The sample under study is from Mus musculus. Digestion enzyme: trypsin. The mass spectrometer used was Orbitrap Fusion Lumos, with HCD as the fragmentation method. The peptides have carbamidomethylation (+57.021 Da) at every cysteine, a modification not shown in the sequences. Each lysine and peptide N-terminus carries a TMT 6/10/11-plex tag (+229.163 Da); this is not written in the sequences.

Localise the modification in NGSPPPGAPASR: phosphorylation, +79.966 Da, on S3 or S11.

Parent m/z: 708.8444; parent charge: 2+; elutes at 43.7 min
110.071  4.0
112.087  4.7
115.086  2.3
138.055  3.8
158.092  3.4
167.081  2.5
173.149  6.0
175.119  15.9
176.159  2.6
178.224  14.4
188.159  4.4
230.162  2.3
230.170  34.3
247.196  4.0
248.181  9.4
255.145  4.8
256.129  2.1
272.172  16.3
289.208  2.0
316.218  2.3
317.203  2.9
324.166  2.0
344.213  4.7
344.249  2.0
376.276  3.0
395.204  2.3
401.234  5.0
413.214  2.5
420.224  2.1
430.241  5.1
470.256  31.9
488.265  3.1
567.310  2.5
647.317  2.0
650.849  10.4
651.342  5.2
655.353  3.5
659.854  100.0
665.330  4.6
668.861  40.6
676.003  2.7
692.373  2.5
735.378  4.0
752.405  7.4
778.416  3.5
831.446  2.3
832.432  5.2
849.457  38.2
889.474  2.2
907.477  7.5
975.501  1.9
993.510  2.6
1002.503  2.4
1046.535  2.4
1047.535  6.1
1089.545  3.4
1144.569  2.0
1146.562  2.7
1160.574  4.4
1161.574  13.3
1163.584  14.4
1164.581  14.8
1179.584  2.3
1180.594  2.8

y4 at 430.241, y8 at 752.405 and y9 at 849.457 will fit S3 but will not fit S11. The site turns out to be S3: NGS(+79.97)PPPGAPASR.

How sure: almost certain, 99%
Explained peaks:
- imm(R-NH3), 112.087
- y1-NH3, 158.092
- y1, 175.119
- intact tag, 230.170
- int(PAS), 256.129
- a1, 316.218
- b1, 344.213
- b2, 401.234
- y4-NH3, 413.214
- int(PPPGA), 420.224
- y4, 430.241
- b3-H3PO4, 470.256
- b4-H3PO4, 567.310
- y7, 655.353
- precursor-H3PO4++, 659.854
- y8-NH3, 735.378
- y8, 752.405
- y9-H2O, 831.446
- y9-NH3, 832.432
- y9, 849.457
- b8-H3PO4, 889.474
- y11-H3PO4, 975.501